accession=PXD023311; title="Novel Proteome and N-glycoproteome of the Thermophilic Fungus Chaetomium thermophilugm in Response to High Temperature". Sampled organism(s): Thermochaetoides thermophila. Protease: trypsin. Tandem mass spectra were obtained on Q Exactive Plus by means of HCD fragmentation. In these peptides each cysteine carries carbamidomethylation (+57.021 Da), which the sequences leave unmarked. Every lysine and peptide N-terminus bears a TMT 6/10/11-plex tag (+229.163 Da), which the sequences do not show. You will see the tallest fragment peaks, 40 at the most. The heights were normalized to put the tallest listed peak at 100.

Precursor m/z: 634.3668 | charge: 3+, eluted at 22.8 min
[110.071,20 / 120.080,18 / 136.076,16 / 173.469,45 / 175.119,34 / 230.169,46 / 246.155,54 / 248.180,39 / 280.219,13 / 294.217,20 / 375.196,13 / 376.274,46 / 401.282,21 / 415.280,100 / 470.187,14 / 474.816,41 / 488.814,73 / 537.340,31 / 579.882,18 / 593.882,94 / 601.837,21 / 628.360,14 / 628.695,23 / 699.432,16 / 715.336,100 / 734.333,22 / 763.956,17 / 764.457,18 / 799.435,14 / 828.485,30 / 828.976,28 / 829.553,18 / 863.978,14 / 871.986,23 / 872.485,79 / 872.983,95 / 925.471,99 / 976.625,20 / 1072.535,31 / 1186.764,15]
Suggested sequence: KIEFPLPNEEAR, secure, 99%
Formula: C81[13C]8H143N19[15N]2O24
Precursor mass error: -2.0 ppm
Bonds covered: 9 of 11
Protein's organism: Chaetomium thermophilum
Order not shown by the fragments: I2-E3, P7-N8
Peak annotations: y1 at 175.119; y2 at 246.155; y3 at 375.196; y6 at 715.336; y8 at 925.471; y9 at 1072.535; b1++ at 294.217; b3 at 829.553; b3++ at 415.280; b4 at 976.625; b4++ at 488.814; b5++ at 537.340; b6 at 1186.764; b6++ at 593.882; b8++ at 699.432; b9++ at 763.956; p-H2O+++ at 628.360; p-NH3+++ at 628.695; internal PNEE at 470.187; imm. F at 120.080; intact tag at 230.169; b9++ isotope at 764.457